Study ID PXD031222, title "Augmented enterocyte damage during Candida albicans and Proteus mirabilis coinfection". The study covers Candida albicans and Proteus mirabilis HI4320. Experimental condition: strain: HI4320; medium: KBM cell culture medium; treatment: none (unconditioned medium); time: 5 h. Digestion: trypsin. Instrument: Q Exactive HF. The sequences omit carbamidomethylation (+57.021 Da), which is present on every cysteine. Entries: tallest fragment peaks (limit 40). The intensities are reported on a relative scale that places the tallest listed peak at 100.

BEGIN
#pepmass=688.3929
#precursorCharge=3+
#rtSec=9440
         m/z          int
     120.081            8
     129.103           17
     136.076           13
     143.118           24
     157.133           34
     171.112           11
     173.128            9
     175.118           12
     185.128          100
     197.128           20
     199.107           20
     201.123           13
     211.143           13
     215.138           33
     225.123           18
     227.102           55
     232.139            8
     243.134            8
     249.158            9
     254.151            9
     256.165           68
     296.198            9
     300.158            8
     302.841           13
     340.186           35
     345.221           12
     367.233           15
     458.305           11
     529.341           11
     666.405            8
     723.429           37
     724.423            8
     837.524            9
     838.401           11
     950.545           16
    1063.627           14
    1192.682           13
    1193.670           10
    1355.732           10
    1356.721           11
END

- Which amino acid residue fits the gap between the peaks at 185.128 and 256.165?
  A difference of 71.037 is observed; it matches alanine (A), residue mass 71.037.

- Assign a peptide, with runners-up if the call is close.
  IAALPELYELNIGHAIIGR
Reliability: near certain
Close rivals: n/a

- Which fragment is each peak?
  y1 175.118, y2 232.139, y3 345.221, y4 458.305, y5 529.341, y6 666.405, y7 723.429, y9 950.545, y10 1063.627, y11 1192.682, y12 1355.732, b2 185.128, b3 256.165, a2 157.133, IG-CO internal 143.118, IG internal 171.112, PE-CO internal 199.107, LP internal 211.143, EL-CO internal 215.138, EL-H2O internal 225.123, PE internal 227.102, EL internal 243.134, LPE internal 340.186, immonium Y 136.076